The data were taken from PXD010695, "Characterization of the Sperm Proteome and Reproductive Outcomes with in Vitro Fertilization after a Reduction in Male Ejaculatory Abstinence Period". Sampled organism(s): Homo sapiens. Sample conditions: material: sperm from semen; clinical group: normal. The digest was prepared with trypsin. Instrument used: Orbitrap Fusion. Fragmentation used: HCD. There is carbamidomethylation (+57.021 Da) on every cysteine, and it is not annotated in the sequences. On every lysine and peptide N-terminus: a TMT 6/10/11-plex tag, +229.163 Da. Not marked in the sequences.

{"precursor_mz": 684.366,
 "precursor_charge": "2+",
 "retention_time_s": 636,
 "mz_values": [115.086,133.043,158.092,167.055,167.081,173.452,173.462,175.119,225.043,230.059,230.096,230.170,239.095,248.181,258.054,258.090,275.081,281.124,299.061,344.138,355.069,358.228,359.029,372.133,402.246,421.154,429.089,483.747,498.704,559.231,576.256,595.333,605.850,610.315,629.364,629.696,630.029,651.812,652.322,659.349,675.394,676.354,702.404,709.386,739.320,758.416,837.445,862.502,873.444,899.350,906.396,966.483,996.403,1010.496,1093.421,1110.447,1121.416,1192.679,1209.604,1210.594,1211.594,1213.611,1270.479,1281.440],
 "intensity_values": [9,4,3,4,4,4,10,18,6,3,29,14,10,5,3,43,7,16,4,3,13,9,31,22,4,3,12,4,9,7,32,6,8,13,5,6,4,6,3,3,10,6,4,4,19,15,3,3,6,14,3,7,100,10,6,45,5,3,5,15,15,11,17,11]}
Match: QHDVQELNR
Probability: 0.90
Matched intensity: 15%; Backbone bonds with an ion: 7 of 8; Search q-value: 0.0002; Source protein: Ubiquitin carboxyl-terminal hydrolase 40 (USP40, Q9NVE5); Protein positions: 131-139; Neutral mass: 1366.717 Da
Peak labels:
- 158.092: y1-NH3
- 175.119: y1
- 230.170: tag ion
- 358.228: b1
- 402.246: y3
- 483.747: b6²⁺
- 610.315: b3
- 659.349: y5
- 709.386: b4
- 758.416: y6
- 837.445: b5
- 873.444: y7
- 966.483: b6
- 1010.496: y8